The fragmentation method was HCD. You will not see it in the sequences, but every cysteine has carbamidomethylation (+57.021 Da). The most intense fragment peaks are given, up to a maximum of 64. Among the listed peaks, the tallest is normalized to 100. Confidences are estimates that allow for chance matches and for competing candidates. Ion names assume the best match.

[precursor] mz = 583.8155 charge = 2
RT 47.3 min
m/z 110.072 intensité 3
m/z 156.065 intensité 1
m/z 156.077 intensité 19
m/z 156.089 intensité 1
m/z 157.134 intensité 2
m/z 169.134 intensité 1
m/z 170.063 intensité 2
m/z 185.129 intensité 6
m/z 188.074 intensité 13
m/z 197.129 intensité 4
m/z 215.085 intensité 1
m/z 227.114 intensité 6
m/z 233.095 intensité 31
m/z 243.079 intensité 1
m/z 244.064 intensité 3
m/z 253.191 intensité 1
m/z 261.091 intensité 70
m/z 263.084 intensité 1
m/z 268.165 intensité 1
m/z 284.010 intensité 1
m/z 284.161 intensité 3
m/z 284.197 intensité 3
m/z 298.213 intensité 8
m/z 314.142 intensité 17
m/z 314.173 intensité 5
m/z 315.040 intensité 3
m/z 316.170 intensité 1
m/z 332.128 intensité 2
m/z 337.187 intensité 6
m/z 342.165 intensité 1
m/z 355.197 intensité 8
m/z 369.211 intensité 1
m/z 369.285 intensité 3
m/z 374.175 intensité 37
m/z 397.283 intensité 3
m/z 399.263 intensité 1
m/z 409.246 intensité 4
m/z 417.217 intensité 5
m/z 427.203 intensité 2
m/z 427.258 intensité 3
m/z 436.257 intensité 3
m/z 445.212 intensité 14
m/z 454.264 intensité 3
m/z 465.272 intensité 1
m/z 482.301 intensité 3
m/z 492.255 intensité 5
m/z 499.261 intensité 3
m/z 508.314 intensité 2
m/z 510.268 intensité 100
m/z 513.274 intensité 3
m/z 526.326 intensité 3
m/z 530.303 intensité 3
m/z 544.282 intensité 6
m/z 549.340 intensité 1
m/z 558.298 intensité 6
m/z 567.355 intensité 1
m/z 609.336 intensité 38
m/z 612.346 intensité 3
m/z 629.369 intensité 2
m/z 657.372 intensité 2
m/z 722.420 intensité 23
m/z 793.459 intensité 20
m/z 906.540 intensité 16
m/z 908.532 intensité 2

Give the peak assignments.
y5	510.268
b2	261.091
y6	609.336
b3	374.175
a2	233.095
y7	722.420
y8	793.459
y1	156.077
y3	314.142
y9	906.540
b4	445.212
int(LAL)	298.213
int(PVSA)	355.197
int(LA)	185.129
b5	558.298
y2	227.114
int(ELA)	314.173
a4	417.217
y5-18	492.255
int(VP)	197.129
immonium H	110.072
a5	530.303
int(LALV)	397.283
int(ALV)	284.197
int(ELAL)	427.258
int(PVS)	284.161
b4-18	427.203
int(LA-28)	157.134
int(VP-28)	169.134
b2-18	243.079

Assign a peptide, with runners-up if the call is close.
MELALVPVSAH - very high

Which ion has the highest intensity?
That's y5 at m/z 510.268, in other words the last 5 residues (PVSAH), charge 1+.

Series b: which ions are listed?
b2, b3, b4 and b5.